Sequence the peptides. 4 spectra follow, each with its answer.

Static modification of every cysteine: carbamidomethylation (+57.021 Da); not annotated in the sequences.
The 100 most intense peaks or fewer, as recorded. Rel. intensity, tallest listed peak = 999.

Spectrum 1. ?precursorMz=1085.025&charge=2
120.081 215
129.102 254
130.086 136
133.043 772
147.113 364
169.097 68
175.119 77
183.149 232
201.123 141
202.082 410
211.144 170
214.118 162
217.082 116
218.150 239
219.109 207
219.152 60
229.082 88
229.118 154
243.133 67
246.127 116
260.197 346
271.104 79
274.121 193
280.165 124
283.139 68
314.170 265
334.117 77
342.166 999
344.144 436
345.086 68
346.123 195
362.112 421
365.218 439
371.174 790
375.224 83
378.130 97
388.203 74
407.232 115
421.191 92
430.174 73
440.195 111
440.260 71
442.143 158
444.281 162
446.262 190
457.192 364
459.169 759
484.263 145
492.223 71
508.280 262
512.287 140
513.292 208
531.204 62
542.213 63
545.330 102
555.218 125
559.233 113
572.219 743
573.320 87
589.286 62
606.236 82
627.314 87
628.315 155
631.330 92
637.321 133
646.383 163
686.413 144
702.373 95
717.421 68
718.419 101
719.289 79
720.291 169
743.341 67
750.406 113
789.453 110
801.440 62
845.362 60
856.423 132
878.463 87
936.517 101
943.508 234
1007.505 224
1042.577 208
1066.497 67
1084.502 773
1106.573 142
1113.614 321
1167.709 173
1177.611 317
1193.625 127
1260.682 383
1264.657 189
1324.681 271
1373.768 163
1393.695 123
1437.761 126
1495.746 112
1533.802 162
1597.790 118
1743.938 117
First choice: SNCPLCLFAVEQLETM(+15.99)LK (0.99)
Modified residues: oxidation on M16; Chemical formula: C93H153N23O30S3; Calculated monoisotopic mass: 2168.0316 Da; Backbone bonds with an ion: 16 of 17; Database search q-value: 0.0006
Matched peaks: y1 (147.113); y2 (260.197); y3 (407.232); y4 (508.280); y5 (637.321); y6 (750.406); y7 (878.463); y8 (1007.505); y9 (1106.573); y10 (1177.611); y11 (1324.681); y12 (1437.761); y13 (1597.790); b2 (202.082); b3 (362.112); b4 (459.169); b7 (845.362); y1-H2O (129.102); y1-NH3 (130.086); y4-CH4SO (444.281); y5-CH4SO (573.320); y8-CH4SO (943.508); y9-CH4SO (1042.577); y10-CH4SO (1113.614); y11-CH4SO (1260.682); y12-CH4SO (1373.768); y13-CH4SO (1533.802); y15-CH4SO (1743.938); b3-NH3 (345.086); b4-NH3 (442.143); b5-NH3 (555.218); a3 (334.117); internal-CPL (371.174); internal-ETM(+15.99) (378.130); internal-CLF (421.191); internal-CLFA (492.223); internal-CPLC (531.204); internal-PLCLF (631.330); imm(F) (120.081); imm(C(cam)) (133.043)

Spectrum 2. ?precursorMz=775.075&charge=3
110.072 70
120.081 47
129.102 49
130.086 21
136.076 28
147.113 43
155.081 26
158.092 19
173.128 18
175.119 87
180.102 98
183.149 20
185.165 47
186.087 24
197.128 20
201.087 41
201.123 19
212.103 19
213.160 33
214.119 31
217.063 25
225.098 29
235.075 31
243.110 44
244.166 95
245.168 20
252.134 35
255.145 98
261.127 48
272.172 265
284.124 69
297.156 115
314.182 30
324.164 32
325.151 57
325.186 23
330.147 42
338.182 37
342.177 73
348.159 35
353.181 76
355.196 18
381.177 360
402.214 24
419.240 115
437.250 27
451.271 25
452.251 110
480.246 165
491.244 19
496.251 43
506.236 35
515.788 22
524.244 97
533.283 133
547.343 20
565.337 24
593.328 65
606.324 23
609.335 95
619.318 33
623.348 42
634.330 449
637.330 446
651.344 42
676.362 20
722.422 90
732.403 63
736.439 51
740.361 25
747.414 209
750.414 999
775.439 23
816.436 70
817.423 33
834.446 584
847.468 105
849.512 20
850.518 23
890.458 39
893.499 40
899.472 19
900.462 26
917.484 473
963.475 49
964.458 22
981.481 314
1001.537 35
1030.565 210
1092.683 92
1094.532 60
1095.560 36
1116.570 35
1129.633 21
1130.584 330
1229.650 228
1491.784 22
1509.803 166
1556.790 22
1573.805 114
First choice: AEVSHLLPPGEVIM(+15.99)SITNFPR (0.99)
Modified residues: oxidation on M14; Chemical formula: C104H167N27O31S; Calculated monoisotopic mass: 2322.2042 Da; Backbone bonds with an ion: 16 of 20; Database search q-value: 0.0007
Matched peaks: y1 (175.119); y2 (272.172); y3 (419.240); y4 (533.283); y5 (634.330); y6 (747.414); y7 (834.446); y8 (981.481); y8 2+ (491.244); y14 (1573.805); b2 (201.087); b5 (524.244); b6 (637.330); b7 (750.414); b8 (847.468); b10 (1001.537); b11 (1130.584); b12 (1229.650); y1-NH3 (158.092); y2-NH3 (255.145); y3-NH3 (402.214); y7-H2O (816.436); y7-NH3 (817.423); y8-CH4SO (917.484); y8-H2O (963.475); y8-NH3 (964.458); y9-CH4SO (1030.565); y10-CH4SO (1129.633); y14-CH4SO (1509.803); y14-NH3 (1556.790); b5-H2O (506.236); b6-H2O (619.318); b7-H2O (732.403); b12-H2O 2+ (606.324); a5 (496.251); a6 (609.335); a7 (722.422); internal-PG (155.081); internal-SI-CO (173.128); internal-VI-CO (185.165); internal-SI (201.123); internal-VI (213.160); internal-M(+15.99)S-H2O (217.063); internal-SH (225.098); internal-M(+15.99)S (235.075); internal-PPG (252.134); internal-IM(+15.99) (261.127); internal-PGE (284.124); internal-VSH (324.164); internal-IM(+15.99)S-H2O (330.147); internal-SHL (338.182); internal-IM(+15.99)S (348.159); internal-PPGE (381.177); internal-VSHL (437.250); internal-PPGEV (480.246); internal-PPGEVI (593.328); imm(H) (110.072); imm(F) (120.081)

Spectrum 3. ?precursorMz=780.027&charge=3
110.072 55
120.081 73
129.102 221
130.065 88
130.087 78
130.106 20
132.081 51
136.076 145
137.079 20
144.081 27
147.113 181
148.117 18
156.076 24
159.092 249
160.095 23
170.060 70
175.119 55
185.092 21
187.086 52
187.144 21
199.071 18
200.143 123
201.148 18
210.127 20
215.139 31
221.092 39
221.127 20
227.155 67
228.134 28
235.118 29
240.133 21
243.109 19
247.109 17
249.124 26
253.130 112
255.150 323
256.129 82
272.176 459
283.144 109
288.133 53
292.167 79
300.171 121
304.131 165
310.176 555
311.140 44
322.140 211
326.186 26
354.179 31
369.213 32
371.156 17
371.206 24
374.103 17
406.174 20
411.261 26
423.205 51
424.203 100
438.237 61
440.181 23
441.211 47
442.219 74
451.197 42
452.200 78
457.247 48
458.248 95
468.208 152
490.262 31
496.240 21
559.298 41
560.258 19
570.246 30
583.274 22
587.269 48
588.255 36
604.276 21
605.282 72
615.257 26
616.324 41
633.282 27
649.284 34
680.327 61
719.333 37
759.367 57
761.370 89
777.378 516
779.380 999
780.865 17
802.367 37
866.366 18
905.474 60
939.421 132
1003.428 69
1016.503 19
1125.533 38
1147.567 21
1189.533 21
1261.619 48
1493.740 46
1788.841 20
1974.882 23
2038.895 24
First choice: WLADTEDM(+15.99)VNNQKPPSADYK (0.99)
Modified residues: oxidation on M8; Chemical formula: C101H152N26O36S; Calculated monoisotopic mass: 2337.0583 Da; Backbone bonds with an ion: 11 of 19; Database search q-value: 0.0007
Matched peaks: y1 (147.113); y2 (310.176); y4 (496.240); y5 (583.274); y6 (680.327); y7 (777.378); y8 (905.474); y10 (1147.567); y11 (1261.619); y18 (2038.895); b2 (300.171); b3 (371.206); y1-H2O (129.102); y1-NH3 (130.087); y2-H2O (292.167); y7-H2O (759.367); y9-NH3 (1016.503); y16-CH4SO (1788.841); a2 (272.176); internal-PSA (256.129); internal-PSAD (371.156); internal-PPSAD (468.208); imm(Y) (136.076); imm(W) (159.092); y1-H2O isotope (130.106); imm(Y) isotope (137.079); y1 isotope (148.117); imm(W) isotope (160.095)

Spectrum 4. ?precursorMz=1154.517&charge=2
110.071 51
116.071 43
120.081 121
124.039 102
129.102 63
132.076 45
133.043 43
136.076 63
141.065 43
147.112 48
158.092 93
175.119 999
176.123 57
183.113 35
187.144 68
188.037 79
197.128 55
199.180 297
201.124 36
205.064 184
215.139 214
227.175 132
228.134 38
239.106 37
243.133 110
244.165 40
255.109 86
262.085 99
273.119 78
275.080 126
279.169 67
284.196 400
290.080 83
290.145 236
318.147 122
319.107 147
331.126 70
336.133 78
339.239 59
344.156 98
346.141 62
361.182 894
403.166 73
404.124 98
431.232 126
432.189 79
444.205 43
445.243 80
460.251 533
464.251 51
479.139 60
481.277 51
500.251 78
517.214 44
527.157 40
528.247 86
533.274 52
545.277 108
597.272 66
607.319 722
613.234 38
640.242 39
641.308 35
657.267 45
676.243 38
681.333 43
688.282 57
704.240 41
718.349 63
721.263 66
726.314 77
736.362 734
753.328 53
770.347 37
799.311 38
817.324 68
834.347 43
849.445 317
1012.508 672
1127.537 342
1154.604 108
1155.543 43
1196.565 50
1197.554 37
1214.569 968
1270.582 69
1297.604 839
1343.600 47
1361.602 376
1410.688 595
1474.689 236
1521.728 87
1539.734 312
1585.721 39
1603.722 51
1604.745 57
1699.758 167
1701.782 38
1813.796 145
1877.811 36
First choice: LLGM(+15.99)NCELM(+15.99)SDYIEFVADR (0.99)
Modified residues: oxidation on M4 and oxidation on M9; Chemical formula: C98H154N24O34S3; Calculated monoisotopic mass: 2307.0221 Da; Backbone bonds with an ion: 17 of 18; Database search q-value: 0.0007
Matched peaks: y1 (175.119); y2 (290.145); y3 (361.182); y4 (460.251); y5 (607.319); y6 (736.362); y7 (849.445); y8 (1012.508); y9 (1127.537); y10 (1214.569); y11 (1361.602); y12 (1474.689); y13 (1603.722); y15 (1877.811); b2 (227.175); b3 (284.196); b4 (431.232); b5 (545.277); b7 (834.347); y1-NH3 (158.092); y2-NH3 (273.119); y3-NH3 (344.156); y6-H2O (718.349); y10-H2O (1196.565); y11-CH4SO (1297.604); y11-H2O (1343.600); y12-CH4SO (1410.688); y13-CH4SO (1539.734); y13-H2O (1585.721); y14-CH4SO (1699.758); y15-CH4SO (1813.796); b5-CH4SO (481.277); b5-NH3 (528.247); b6-CH4SO (641.308); b6-NH3 (688.282); b7-CH4SO (770.347); b7-NH3 (817.324); a2 (199.180); internal-GM(+15.99) (205.064); internal-EL-CO (215.139); internal-EL (243.133); internal-M(+15.99)N (262.085); internal-NC (275.080); internal-CE (290.080); internal-LGM(+15.99) (318.147); internal-GM(+15.99)N (319.107); internal-CEL (403.166); internal-NCE (404.124); internal-LGM(+15.99)N (432.189); internal-GM(+15.99)NC (479.139); imm(F) (120.081); imm(C(cam)) (133.043); imm(Y) (136.076); y1 isotope (176.123)

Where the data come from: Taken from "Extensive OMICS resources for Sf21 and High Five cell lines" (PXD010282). The study's record names Spodoptera frugiperda and Trichoplusia ni. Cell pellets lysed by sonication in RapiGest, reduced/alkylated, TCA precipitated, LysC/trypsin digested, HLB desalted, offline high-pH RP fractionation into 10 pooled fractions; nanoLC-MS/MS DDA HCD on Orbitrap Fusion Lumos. Protein cleavage by trypsin. These are deconvoluted peaks, so an ion of higher charge, the precursor included, can appear at its 1+ m/z.